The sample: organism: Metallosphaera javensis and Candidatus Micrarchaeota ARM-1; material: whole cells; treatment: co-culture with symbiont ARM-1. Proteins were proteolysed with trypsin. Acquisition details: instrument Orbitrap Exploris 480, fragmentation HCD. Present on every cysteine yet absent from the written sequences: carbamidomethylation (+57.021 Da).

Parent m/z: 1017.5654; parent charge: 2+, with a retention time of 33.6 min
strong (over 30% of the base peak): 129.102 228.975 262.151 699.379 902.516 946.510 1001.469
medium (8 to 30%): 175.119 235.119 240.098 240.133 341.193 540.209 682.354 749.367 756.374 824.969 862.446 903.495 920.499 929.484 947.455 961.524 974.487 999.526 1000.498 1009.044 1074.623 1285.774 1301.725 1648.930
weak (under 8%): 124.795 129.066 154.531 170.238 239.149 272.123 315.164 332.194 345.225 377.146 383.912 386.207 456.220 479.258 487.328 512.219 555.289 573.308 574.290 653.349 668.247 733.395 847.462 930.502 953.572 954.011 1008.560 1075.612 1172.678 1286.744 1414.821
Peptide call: (+42.01)-SQKPHLNLIVIGHVDHGK
Certainty: 99%
Runners-up: -
Modifications: acetylation on the N-terminus
Chemical formula: C91H148N28O25
Error: -0.4 ppm
Explained intensity: 25%
Cleavages seen: 10 of 17
Residues whose order the peaks leave open: S1-K3, P4-H5, N7-L8, G12-H13, H16-K18
Peak identities: y1-H2O 129.10; y15 1648.93; y12 1301.73; y3 341.19; p-NH3++ 1009.04; y7 749.37; y15++ 824.97; b2-H2O 240.10; y9 961.52; b11 1285.77; y8 862.45; y10 1074.62; y13 1414.82; b10 1172.68; y4 456.22; y5 555.29; b6 733.40; b3 386.21; p-H2O++ 1008.56; b15++ 847.46